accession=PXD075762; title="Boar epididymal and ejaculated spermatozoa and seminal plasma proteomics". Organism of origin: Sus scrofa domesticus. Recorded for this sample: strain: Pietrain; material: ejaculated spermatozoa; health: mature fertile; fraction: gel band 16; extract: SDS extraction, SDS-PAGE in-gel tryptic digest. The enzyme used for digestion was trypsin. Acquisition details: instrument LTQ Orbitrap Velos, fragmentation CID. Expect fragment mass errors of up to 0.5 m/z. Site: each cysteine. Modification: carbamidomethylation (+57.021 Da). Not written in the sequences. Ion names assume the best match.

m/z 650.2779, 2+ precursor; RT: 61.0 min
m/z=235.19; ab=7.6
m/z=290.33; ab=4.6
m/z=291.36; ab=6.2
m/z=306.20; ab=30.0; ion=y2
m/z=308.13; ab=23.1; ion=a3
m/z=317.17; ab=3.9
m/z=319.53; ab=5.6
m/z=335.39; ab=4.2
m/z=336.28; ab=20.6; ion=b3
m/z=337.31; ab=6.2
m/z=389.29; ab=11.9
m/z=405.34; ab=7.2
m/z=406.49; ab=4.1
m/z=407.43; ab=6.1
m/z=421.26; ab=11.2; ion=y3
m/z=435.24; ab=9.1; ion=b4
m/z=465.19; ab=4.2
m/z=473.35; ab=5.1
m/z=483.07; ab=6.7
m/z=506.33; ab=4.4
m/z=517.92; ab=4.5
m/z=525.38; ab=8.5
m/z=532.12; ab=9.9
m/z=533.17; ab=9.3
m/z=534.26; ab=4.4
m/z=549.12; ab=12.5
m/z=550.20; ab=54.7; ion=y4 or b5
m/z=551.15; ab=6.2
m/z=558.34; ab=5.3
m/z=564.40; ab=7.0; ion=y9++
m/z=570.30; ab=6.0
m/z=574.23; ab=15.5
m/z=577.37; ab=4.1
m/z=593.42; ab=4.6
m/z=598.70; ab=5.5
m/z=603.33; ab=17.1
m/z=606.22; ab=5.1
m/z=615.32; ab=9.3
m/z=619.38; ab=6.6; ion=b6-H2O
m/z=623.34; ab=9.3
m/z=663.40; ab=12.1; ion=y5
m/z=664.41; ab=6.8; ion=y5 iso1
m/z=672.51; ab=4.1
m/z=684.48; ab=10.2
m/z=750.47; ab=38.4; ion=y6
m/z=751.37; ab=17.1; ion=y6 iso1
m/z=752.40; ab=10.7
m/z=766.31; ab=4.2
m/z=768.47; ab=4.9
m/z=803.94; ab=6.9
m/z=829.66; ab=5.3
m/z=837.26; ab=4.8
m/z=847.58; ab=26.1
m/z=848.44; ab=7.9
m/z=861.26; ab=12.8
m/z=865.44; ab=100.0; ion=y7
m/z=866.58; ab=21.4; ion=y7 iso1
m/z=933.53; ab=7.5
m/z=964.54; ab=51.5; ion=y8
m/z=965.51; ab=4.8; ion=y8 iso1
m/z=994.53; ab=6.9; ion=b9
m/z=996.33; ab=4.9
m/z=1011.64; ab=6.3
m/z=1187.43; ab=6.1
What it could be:
1. N(deam)GYVDSIEDMR - very likely
PTMs: deamidation on N1
Formula: C53H82N14O22S
Calculated monoisotopic mass: 1298.5449 Da
Cleavages seen: 7 of 10
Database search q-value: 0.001
Residues whose order the peaks leave open: N1-G2, I7-E8, M10-R11